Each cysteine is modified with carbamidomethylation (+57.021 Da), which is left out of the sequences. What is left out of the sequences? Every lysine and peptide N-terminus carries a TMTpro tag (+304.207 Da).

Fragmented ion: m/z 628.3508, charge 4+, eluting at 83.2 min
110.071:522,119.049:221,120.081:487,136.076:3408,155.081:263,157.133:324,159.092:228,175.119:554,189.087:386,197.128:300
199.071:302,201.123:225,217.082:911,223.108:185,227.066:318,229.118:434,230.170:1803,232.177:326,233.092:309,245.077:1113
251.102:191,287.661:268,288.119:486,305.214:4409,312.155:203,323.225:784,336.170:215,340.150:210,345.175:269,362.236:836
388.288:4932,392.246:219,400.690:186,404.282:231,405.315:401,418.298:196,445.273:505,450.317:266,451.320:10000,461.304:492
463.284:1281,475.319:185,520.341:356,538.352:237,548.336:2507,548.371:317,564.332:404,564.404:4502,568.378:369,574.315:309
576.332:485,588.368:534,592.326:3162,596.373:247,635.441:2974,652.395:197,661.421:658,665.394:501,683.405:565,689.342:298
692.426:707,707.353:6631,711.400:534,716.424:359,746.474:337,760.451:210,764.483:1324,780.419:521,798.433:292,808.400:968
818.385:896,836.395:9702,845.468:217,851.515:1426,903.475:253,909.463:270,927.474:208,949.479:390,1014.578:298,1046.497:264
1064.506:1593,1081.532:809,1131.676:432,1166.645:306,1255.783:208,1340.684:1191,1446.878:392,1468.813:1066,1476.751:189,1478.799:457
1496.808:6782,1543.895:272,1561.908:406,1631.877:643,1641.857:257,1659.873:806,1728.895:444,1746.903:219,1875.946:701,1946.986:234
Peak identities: y1 = 451.32; y2 = 564.40; y3 = 635.44; y4 = 764.48; y5 = 851.52; y6 = 1014.58; y7 = 1446.88; y8 = 1561.91; b1 = 362.24; b2 = 463.28; b3 = 592.33; b4 = 707.35; b5 = 836.40; b6 = 949.48; b7 = 1064.51; b8 = 1496.81; b9 = 1659.87; b10 = 1746.90; b11 = 1875.95; b12 = 1946.99; y4-H2O = 746.47; y8-H2O = 1543.90; b2-H2O = 445.27; b3-H2O = 574.32; b4-H2O = 689.34; b5-H2O = 818.39; b7-H2O = 1046.50; b8-H2O = 1478.80; b9-H2O = 1641.86; b10-H2O = 1728.90; a3 = 564.33; a5 = 808.40; a8 = 1468.81; a9 = 1631.88; SE-CO internal = 189.09; SE-H2O internal = 199.07; LD-CO internal = 201.12; SE internal = 217.08; YS-CO internal = 223.11; ED-H2O internal = 227.07; LD internal = 229.12; YS-H2O internal = 233.09; ED internal = 245.08; YS internal = 251.10; SEA internal = 288.12; DK-CO internal = 520.34; DK internal = 548.34; KY-CO internal = 568.38; KY internal = 596.37; LDK internal = 661.42; KYS-H2O internal = 665.39; KYS internal = 683.41; DKY internal = 711.40; DKYS internal = 798.43; immonium Y = 136.08; tag ion = 305.21
Peptide matches:
1) GTEDELDKYSEALK: high, 99%
Modifications: only the fixed ones
Share of listed intensity explained: 79%
Bond coverage: 13 of 13

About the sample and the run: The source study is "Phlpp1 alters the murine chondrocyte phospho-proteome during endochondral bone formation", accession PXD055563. The sample is from Mus musculus. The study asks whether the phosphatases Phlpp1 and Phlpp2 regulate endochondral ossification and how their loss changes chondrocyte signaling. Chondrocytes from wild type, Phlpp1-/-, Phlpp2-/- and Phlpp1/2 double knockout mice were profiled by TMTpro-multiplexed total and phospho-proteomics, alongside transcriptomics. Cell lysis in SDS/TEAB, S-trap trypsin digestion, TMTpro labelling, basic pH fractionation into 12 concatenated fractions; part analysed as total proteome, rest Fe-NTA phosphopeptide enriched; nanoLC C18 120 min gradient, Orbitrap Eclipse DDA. enzyme=trypsin.